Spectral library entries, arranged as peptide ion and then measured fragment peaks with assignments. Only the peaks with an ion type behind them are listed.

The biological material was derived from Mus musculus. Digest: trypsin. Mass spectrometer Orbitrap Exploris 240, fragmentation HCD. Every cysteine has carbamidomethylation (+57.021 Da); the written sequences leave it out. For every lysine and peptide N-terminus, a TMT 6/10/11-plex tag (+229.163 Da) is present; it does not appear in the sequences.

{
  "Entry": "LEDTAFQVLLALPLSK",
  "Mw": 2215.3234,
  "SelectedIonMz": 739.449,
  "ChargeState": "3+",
  "MZ": [673.443, 759.405, 1034.532, 120.080, 230.170, 463.307, 906.474, 1133.604, 276.133, 376.275, 1246.686, 688.367, 786.529, 337.224, 970.640, 857.563],
  "height": [100, 81, 64, 54, 38, 32, 29, 23, 19, 15, 14, 12, 11, 11, 10, 10],
  "annotation": ["y4", "b5", "b7", "imm F", "tag ion", "y2", "b6", "b8", "int(FQ)", "y1", "b9", "b4", "y5", "y4++", "y7", "y6"]
}
Confidence in the match: 0.99

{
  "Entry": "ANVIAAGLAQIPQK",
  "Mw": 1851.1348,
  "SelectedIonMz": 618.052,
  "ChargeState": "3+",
  "MZ": [601.386, 826.497, 376.275, 698.438, 514.317, 627.402, 230.170, 301.196, 504.333, 769.475, 1010.618, 939.582, 200.103, 714.470, 1138.677, 487.304, 486.323, 415.250, 242.149, 143.118, 171.113, 313.186],
  "height": [100, 71, 32, 22, 21, 20, 18, 17, 14, 13, 10, 9, 9, 6, 6, 6, 5, 4, 4, 4, 3, 3],
  "annotation": ["y3", "b7", "y1", "b5", "b3", "b4", "tag ion", "y3++", "y2", "b6", "b9", "b8", "int(AQ)", "y4", "b10", "y2-NH3", "a3", "b2", "int(QI)", "int(GL-CO)", "int(GL)", "int(LAQ)"]
}
Confidence in the match: 0.99

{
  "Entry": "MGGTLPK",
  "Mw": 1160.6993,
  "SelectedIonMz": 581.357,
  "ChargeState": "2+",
  "MZ": [473.328, 230.170, 689.385, 576.301, 801.502, 661.390, 361.210, 333.215, 586.412, 548.305, 376.275, 475.253, 418.232, 671.375, 744.482, 572.351, 687.460, 558.291],
  "height": [100, 73, 46, 39, 25, 20, 17, 16, 11, 11, 10, 7, 6, 6, 5, 5, 4, 3],
  "annotation": ["y2", "tag ion", "b5", "b4", "y6", "a5", "b1", "a1", "y3", "a4", "y1", "b3", "b2", "b5-H2O", "y5", "parent-H2O++", "y4", "b4-H2O"]
}
Confidence in the match: 0.99

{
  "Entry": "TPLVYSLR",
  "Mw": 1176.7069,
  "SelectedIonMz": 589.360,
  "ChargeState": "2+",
  "MZ": [136.076, 847.503, 230.169, 175.119, 331.217, 640.423, 541.354, 303.223, 803.484, 890.520, 872.508],
  "height": [100, 45, 37, 30, 24, 21, 17, 16, 8, 7, 6],
  "annotation": ["imm Y", "y7", "tag ion", "y1", "b1", "b4", "b3", "a1", "b5", "b6", "b6-H2O"]
}
Confidence in the match: 0.99

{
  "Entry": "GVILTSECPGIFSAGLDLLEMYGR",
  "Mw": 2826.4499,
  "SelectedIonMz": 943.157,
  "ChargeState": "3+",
  "MZ": [1089.581, 929.550, 612.428, 1471.725, 499.344, 1166.588, 713.475, 155.081, 881.454, 1324.656, 133.043, 120.081, 1061.586, 1243.655, 526.243, 1237.624, 800.508, 386.260, 996.480, 655.286, 315.112, 268.165, 782.497, 768.370, 232.140, 911.540, 175.119, 395.204, 901.556, 1738.885, 1109.565, 230.170, 358.265, 1356.733, 378.177],
  "height": [100, 93, 75, 70, 68, 65, 63, 62, 62, 55, 48, 43, 41, 40, 38, 38, 35, 33, 32, 29, 27, 26, 25, 22, 22, 20, 18, 17, 16, 16, 15, 15, 12, 11, 11],
  "annotation": ["b8", "b7", "b4", "y13", "b3", "y10", "b5", "int(PG)", "y7", "y12", "imm C(cam)", "imm F", "a8", "b10", "y4", "y11", "b6", "b2", "y8", "y5", "int(CPG)", "int(PGI)", "b6-H2O", "y6", "y2", "b7-H2O", "y1", "y3", "a7", "y16", "y9", "tag ion", "a2", "b11", "y3-NH3"]
}
Confidence in the match: 0.99